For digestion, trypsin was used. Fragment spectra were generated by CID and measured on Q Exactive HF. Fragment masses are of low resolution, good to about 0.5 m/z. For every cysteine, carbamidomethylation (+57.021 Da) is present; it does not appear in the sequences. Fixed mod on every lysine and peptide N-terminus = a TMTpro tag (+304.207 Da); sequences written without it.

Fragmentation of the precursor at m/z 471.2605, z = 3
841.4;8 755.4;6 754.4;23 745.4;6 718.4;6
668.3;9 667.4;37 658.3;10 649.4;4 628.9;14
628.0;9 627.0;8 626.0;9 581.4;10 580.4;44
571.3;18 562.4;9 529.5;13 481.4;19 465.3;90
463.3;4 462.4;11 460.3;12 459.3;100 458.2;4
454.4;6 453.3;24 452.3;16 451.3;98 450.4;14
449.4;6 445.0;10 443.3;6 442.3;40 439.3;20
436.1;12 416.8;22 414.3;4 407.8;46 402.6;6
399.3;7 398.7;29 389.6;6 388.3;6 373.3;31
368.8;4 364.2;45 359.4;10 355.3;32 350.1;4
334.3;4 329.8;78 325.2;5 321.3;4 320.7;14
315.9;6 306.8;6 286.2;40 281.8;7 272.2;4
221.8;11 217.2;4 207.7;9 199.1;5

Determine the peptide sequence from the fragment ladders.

Precursor m/z 471.2605 at 3+ works out to 1410.760 Da neutral mass.

The y ladder begins at 19.018 (water plus a proton) and is read from the C-terminus:
y1 451.3: +432.3 = K(+304.21)
y2 580.4: +129.1 = E
y3 667.4: +87.0 = S
y4 754.4: +87.0 = S
y5 841.4: +87.0 = S
From the last y ion up to MH+: 570.4 = a gap (could be E + H, after taking off the terminal +304.21, in either order)

With a proton (1.007) as the starting point, the b ladder from the N-terminus reads:
b1 442.3: +441.3 = H with the terminal +304.21
b2 571.3: +129.0 = E
b3 658.3: +87.0 = S
b4 745.4: +87.1 = S
Last b ion to MH+ minus water: 648.4 = an unassigned stretch

Record: peptide HESSSEK, matched; mass 1410.760 Da, calculated.

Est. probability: 99%
Fragment assignments: {"y1": 451.3, "parent-H2O^3": 465.3, "b3^2": 329.8, "b5-H2O^2": 407.8, "b4-H2O^2": 364.2, "y2": 580.4, "b2^2": 286.2, "b1": 442.3, "y3": 667.4, "b4^2": 373.3, "y4": 754.4, "b5^2": 416.8, "b6^2": 481.4, "b2": 571.3, "y1 iso1": 452.3, "b1^2": 221.8, "y2 iso1": 581.4, "b3": 658.3, "y3 iso1": 668.3, "y2-H2O": 562.4, "y5": 841.4, "y4 iso1": 755.4, "b4": 745.4, "b1 iso1": 443.3, "y3^2": 334.3, "a1": 414.3, "y3-H2O": 649.4}